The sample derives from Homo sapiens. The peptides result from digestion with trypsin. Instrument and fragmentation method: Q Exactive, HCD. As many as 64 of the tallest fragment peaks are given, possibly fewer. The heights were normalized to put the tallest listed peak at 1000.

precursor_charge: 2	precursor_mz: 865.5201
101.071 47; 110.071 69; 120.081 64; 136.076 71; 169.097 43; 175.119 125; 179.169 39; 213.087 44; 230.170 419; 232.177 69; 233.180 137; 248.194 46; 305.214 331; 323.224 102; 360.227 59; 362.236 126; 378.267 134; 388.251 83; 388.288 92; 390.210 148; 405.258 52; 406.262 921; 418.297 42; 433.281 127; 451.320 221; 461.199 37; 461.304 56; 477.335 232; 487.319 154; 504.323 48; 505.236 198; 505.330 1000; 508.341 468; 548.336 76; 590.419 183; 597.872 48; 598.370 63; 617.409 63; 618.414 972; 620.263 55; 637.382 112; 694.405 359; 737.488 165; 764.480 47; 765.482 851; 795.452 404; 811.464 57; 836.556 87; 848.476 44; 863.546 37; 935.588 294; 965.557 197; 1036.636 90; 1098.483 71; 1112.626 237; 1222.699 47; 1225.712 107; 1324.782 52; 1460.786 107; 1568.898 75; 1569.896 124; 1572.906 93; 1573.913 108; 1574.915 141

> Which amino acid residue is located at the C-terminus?
Lysine (K).

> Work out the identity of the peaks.
b2 (505.330), b3 (618.414), b1 (406.262), b4 (765.482), y2 (508.341), y5 (795.452), y4 (694.405), whole tag (305.214), b6 (935.588), y8 (1112.626), a2 (477.335), y1 (451.320), y7 (965.557), a3 (590.419), a4 (737.488), b2-18 (487.319), a1 (378.267), y3 (637.382), y9 (1225.712), b7 (1036.636), imm. F (120.081), internal VIF (360.227), y10 (1324.782), b9 (1222.699), y6-18 (848.476)

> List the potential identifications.
[+304.2071]-TVIFVATGEGK[+304.2071] (0.99)

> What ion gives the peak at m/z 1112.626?
m/z 1112.626 is y8: the last 8 residues (FVATGEGK), charge 1+.

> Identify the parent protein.
6-phosphogluconolactonase (PGLS, O95336), residues 198 to 208.